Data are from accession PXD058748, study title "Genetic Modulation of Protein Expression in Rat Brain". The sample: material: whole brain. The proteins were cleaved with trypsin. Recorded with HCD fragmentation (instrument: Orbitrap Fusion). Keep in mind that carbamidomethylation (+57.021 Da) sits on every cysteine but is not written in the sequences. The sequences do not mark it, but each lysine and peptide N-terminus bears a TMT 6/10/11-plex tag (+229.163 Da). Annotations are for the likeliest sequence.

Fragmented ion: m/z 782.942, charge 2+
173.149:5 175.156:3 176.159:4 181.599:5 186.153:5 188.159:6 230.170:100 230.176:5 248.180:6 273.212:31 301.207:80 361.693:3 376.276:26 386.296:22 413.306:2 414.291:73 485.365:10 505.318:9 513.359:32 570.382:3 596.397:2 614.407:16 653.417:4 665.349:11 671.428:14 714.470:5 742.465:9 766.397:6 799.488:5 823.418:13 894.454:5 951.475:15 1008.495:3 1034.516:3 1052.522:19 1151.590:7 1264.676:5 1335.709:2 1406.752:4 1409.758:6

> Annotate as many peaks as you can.
376.276	y1
505.318	y2
665.349	y3
766.397	y4
823.418	y5
894.454	y6
951.475	y7
1052.522	y8
1151.590	y9
1264.676	y10
301.207	b1
414.291	b2
513.359	b3
614.407	b4
671.428	b5
742.465	b6
799.488	b7
1034.516	y8-H2O
596.397	b4-H2O
653.417	b5-H2O
273.212	a1
386.296	a2
485.365	a3
714.470	a6
230.170	cleaved tag

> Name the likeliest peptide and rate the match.
ALVTGAGTCEK
Conf.: firm, 99%
Close rivals: -

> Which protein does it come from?
Insulin-like growth factor-binding protein 2 (Igfbp2, P12843), residues 107 to 117; number of other genes with the same peptide: 1.

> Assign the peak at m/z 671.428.
The signal at m/z 671.428 corresponds to b5, namely the first 5 residues (ALVTG), charge 1+.